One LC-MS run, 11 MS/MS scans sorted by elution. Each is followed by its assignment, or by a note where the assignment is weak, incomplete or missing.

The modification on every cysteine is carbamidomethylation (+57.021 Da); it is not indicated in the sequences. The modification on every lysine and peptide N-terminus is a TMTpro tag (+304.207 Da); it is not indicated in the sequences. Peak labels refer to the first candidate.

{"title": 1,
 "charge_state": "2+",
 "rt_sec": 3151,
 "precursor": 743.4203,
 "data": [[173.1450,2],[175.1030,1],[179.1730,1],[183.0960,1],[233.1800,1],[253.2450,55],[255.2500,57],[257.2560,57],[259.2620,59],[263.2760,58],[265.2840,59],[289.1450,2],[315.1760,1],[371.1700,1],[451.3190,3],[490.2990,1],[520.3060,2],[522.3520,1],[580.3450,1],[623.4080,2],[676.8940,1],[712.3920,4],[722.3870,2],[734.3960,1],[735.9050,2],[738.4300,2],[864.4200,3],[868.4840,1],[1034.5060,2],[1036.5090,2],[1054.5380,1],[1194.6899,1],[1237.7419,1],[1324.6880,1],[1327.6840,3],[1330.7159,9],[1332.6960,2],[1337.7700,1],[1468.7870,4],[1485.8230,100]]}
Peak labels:
y1+ +K	451.3190
y2+ +A	522.3520
y4+ +ES	738.4300
b2+ +SQ	520.3060
Sequence: SQVEESAK (leaning, 70%); or QGQGHFRVPR (doubtful, 5%)
More than one sequence is compatible with the scan.

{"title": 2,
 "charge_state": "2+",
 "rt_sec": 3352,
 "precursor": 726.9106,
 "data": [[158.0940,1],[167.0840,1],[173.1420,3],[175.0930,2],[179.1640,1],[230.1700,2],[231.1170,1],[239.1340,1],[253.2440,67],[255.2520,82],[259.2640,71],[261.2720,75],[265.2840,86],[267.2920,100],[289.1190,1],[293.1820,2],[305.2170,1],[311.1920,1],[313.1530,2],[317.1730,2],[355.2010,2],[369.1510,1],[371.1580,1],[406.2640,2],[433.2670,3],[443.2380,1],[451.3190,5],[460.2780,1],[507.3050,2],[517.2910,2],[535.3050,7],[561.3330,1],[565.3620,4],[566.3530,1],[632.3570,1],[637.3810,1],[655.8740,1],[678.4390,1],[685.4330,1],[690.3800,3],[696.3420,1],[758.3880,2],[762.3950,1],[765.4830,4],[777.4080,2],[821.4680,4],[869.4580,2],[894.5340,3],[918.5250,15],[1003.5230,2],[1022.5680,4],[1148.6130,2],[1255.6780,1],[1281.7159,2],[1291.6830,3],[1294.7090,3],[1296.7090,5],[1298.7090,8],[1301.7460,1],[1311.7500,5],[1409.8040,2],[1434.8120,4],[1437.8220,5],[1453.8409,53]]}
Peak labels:
y1+ +K	451.3190
y2+ +D	566.3530
y3+ +A	637.3810
y5+ +PS	821.4680
y6+ +P	918.5250
b1+ +T	406.2640
b2+ +E	535.3050
b3+ +P	632.3570
b2-H2O+	517.2910
b6-H2O+	869.4580
a2+	507.3050
intact tag	305.2170
Sequence: TEPPSADK (fairly confident, 90%)
Molecular formula: C51[13C]14H107N11[15N]4O21 | Precursor mass error: -3.5 ppm

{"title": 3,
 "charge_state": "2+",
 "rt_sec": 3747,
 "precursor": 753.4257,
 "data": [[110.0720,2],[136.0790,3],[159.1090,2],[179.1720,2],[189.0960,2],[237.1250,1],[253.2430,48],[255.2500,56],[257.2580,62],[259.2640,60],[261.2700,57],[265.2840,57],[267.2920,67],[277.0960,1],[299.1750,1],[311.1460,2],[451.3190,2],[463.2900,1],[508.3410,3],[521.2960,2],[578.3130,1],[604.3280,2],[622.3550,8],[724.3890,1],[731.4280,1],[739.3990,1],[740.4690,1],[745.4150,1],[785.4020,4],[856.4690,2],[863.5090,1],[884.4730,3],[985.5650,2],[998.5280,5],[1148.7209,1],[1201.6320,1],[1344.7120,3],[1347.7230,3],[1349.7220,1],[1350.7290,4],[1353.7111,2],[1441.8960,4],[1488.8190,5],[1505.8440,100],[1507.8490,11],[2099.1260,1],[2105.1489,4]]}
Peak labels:
y1+ +K	451.3190
y2+ +G	508.3410
y6+	985.5650
b2+ +SE	521.2960
b4+ +TY	785.4020
b5+ +V	884.4730
b6+ +N	998.5280
b3-H2O+	604.3280
prec+	1505.8440
Sequence: SETYVNGK (fairly confident, 90%)
Molecular formula: C54[13C]14H110N12[15N]4O21 | Precursor mass error: -0.9 ppm

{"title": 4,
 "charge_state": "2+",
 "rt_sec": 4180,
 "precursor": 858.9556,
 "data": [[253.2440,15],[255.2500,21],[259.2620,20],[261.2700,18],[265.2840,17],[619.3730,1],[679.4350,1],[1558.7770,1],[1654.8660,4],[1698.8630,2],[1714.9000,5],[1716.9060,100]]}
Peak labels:
y3+ +VEK	679.4350
b3+ +NSI	619.3730
prec+	1716.9060
Sequence: NSIGCSDVEK (tentative, 60%)

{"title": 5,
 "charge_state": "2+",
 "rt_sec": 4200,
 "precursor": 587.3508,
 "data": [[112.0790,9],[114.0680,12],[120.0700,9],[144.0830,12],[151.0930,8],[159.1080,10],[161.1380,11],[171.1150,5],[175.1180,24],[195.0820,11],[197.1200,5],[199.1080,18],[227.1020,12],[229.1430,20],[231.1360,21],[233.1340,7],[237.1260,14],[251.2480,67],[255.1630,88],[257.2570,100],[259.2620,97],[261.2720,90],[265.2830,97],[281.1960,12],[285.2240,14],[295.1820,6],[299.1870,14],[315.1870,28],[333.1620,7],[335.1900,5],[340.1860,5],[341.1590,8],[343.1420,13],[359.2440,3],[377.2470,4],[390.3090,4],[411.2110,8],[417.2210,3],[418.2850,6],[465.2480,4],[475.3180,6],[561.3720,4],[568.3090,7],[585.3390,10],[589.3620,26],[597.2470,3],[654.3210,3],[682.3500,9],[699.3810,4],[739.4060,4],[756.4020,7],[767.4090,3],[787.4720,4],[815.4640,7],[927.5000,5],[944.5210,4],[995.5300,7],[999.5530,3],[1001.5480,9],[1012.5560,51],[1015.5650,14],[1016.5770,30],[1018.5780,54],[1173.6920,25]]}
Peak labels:
y1+ +R	175.1180
y3+ +IA	359.2440
y5+ +PE	585.3390
y6+ +N	699.3810
y7+ +G	756.4020
b2+ +LG	475.3180
b3+ +N	589.3620
b5+ +PE	815.4640
y5-NH3+	568.3090
y6-NH3+	682.3500
a1+	390.3090
a3+	561.3720
prec+	1173.6920
Sequence: LGNPEIAR (fairly confident, 90%)
Molecular formula: C45[13C]7H89N13[15N]2O15 | Precursor mass error: +2.8 ppm

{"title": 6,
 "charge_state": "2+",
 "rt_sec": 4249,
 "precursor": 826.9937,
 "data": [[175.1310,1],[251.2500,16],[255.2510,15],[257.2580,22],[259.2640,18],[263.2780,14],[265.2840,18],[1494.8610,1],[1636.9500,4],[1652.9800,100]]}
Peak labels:
prec+	1652.9800
Sequence: LQEKEELR (tentative, 60%)

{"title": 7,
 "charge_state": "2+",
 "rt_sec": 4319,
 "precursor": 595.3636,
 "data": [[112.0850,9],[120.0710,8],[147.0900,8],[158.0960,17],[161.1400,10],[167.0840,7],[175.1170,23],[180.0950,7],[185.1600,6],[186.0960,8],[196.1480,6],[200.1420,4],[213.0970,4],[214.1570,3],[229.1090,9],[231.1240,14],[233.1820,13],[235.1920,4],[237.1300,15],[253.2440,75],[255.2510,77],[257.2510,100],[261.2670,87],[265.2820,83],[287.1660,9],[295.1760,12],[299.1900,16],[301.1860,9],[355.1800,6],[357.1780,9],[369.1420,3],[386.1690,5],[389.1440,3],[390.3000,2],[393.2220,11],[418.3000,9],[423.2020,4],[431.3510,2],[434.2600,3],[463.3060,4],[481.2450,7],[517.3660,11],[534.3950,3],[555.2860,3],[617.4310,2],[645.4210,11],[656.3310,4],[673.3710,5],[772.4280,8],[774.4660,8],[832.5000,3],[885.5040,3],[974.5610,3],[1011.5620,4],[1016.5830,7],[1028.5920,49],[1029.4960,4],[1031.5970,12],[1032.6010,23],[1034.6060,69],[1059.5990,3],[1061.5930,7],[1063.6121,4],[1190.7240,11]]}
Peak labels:
y1+ +R	175.1170
y5+	673.3710
y6+ +V	772.4280
b1+ +L	418.3000
b2+ +V	517.3660
b3+ +Q	645.4210
b4+ +E	774.4660
y5-NH3+	656.3310
b5-NH3+	885.5040
a1+	390.3000
a3+	617.4310
imm. R-NH3	112.0850
Sequence: LVQEQIR (tentative, 60%); or LVQEQLR (doubtful, 30%)
The sequence fits with Ile and with Leu.

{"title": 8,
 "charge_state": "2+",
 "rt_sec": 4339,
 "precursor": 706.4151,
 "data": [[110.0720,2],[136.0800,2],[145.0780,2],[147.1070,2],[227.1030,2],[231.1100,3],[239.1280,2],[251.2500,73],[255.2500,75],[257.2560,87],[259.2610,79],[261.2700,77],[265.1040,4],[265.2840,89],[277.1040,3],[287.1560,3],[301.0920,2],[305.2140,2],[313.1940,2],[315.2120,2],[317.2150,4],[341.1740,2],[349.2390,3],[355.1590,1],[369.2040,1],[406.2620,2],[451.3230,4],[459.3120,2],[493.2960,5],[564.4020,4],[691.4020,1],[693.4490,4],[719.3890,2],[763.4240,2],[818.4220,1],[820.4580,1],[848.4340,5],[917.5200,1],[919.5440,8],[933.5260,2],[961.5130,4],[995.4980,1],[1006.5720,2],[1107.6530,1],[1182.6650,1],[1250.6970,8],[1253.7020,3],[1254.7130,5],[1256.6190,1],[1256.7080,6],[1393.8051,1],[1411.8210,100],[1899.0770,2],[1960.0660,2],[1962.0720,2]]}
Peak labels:
y1+ +K	451.3230
y2+ +L	564.4020
y3+ +E	693.4490
y5+ +PE	919.5440
y6+ +S	1006.5720
b1+ +T	406.2620
b2+ +S	493.2960
b4+ +PE	719.3890
b5+ +E	848.4340
b6+ +L	961.5130
a6+	933.5260
prec+	1411.8210
intact tag	305.2140
Sequence: TSPEELK (fairly confident, 85%); or TSPEEIK (doubtful, 5%)
The sequence fits with Ile and with Leu.
Molecular formula: C50[13C]14H108N10[15N]4O20 | Precursor mass error: -4.2 ppm

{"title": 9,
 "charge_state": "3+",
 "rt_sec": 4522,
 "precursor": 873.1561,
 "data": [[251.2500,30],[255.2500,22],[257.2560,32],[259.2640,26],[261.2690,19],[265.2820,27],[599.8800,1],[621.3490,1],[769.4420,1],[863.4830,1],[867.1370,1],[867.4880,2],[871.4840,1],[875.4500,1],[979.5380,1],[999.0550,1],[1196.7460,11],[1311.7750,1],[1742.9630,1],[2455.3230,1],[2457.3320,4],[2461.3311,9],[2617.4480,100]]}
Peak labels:
y5+	1196.7460
y6+ +D	1311.7750
y8++ +PE	769.4420
y10++ +ST	863.4830
y13++ +GTL	999.0550
b3+ +TSQ	621.3490
b7+	979.5380
prec-NH3+++	867.4880
prec+	2617.4480
Sequence: TSQGTLSTPEDPKESK (fairly confident, 90%)
Molecular formula: C94[13C]21H192N22[15N]6O39 | Precursor mass error: +1.4 ppm

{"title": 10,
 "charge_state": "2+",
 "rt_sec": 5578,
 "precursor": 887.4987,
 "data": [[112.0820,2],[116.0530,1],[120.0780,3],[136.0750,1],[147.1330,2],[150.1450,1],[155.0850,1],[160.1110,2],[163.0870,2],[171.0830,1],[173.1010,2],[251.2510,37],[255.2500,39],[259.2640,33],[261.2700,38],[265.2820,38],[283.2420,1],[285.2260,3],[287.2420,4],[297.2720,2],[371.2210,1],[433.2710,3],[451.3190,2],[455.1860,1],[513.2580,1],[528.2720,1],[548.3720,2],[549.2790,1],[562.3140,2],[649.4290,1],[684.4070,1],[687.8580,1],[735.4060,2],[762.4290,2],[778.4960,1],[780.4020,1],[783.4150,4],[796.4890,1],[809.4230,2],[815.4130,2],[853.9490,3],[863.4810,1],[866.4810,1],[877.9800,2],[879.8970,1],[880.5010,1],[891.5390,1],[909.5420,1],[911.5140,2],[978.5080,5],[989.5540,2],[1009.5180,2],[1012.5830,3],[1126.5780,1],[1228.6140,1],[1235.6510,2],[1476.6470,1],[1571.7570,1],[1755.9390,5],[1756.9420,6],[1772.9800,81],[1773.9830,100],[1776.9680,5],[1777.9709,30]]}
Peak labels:
y1+ +K	451.3190
y2+ +P	548.3720
y3+ +T	649.4290
y4+ +F	796.4890
y5+ +D	911.5140
b1+ +Q	433.2710
b2+ +E	562.3140
b4+ +TV	762.4290
b5+ +T	863.4810
b6+ +D	978.5080
prec+	1773.9830
imm. F	120.0780
Sequence: QETVTDFTPK (fairly confident, 90%)
Molecular formula: C67[13C]14H130N14[15N]4O25 | Precursor mass error: +1.3 ppm

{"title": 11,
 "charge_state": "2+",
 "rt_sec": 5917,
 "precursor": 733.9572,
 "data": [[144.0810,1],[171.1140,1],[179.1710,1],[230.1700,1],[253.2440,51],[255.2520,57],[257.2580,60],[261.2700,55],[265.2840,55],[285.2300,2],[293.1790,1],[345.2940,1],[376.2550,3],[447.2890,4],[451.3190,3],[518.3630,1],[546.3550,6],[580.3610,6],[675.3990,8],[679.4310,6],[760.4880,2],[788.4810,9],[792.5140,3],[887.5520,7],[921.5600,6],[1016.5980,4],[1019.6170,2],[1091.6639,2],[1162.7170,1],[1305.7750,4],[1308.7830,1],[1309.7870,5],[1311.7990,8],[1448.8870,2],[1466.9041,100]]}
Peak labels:
y1+ +K	451.3190
y2+ +E	580.3610
y3+ +V	679.4310
y4+ +L	792.5140
y5+ +E	921.5600
y7+ +AV	1091.6639
b1+ +A	376.2550
b2+ +A	447.2890
b3+ +V	546.3550
b4+ +E	675.3990
b5+ +L	788.4810
b6+ +V	887.5520
b7+ +E	1016.5980
a3+	518.3630
a5+	760.4880
prec+	1466.9041
Sequence: AAVELVEK (fairly confident, 90%)
Molecular formula: C54[13C]14H117N11[15N]4O19 | Precursor mass error: -0.2 ppm

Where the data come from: Source species: Cricetulus griseus. The sample: run type: fraction series; strain: CHO-K1 GS; material: cells; extract: tryptic peptides, high pH reversed-phase fraction; fraction: fraction 2. Enzymatic digestion was performed using trypsin. Acquired on timsTOF Pro.